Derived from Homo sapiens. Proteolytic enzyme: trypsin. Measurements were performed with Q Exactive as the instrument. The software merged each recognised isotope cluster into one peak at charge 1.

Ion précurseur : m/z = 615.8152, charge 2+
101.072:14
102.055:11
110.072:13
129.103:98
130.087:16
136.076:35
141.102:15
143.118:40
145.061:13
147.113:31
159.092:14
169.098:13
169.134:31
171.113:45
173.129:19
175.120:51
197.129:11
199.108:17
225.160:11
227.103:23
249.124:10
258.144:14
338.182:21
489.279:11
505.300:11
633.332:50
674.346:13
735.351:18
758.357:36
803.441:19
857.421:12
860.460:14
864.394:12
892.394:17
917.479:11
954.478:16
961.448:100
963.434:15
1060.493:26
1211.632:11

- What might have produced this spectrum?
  {"GLVPEDDTKEK": "99%"}

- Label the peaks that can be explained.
  y8 at 961.448; y1-H2O at 129.103; b2 at 171.113; a2 at 143.118; y1 at 147.113; y6 at 735.351; y1-NH3 at 130.087; y2-H2O at 258.144; y7 at 864.394; y4 at 505.300; imm E at 102.055

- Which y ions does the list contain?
  y1, y4, y6, y7 and y8.

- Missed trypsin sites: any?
  missed=1; after K9.

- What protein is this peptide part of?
  Splicing factor 3A subunit 1 (SF3A1, Q15459), residues 534 to 544.

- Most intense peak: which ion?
  The ion y8 gives the peak at m/z 961.448; it corresponds to the last 8 residues (PEDDTKEK), charge 1+.